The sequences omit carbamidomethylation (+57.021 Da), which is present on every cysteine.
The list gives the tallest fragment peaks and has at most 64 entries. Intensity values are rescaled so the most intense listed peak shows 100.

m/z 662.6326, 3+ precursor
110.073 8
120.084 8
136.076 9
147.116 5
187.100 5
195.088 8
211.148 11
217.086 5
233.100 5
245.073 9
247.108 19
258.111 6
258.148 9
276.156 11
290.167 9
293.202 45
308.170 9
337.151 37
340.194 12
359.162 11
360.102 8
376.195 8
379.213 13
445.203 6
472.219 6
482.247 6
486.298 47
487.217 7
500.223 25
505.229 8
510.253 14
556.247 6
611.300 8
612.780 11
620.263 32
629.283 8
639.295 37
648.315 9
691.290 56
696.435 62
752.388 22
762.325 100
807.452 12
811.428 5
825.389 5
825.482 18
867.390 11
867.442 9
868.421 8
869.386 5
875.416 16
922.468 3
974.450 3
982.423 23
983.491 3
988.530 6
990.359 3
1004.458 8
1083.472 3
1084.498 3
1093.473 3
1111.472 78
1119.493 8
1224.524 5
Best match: HGLAMEIDDEIAADENDK (99%)
Formula: C81H128N22O34S
Monoisotopic mass: 1984.8684 Da
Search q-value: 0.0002
Order taken from the database: H1-G2, E15-K18
Assignments:
y7+ 762.325
b10+ 1111.472
y6+ 691.290
b6+ 639.295
y5+ 620.263
b9+ 982.423
b7+ 752.388
y8+ 875.416
b5+ 510.253
b4+ 379.213
b11++ 612.780
b8+ 867.390
y3-NH3+ 359.162
b3+ 308.170
y4+ 505.229
y9+ 1004.458
Imm-H 110.073
b2+ 195.088
a6+ 611.300
y10+ 1119.493
y4-H2O+ 487.217
int AAD 258.111
b10++ 556.247
b10-H2O+ 1093.473

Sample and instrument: Experimental condition: organism: Hordeum vulgare; strain: Golden Promise; material: embryo; extract: phosphopeptide enrichment (HAMMOC, titania). Enzyme: trypsin. The peptides were measured on TripleTOF 5600.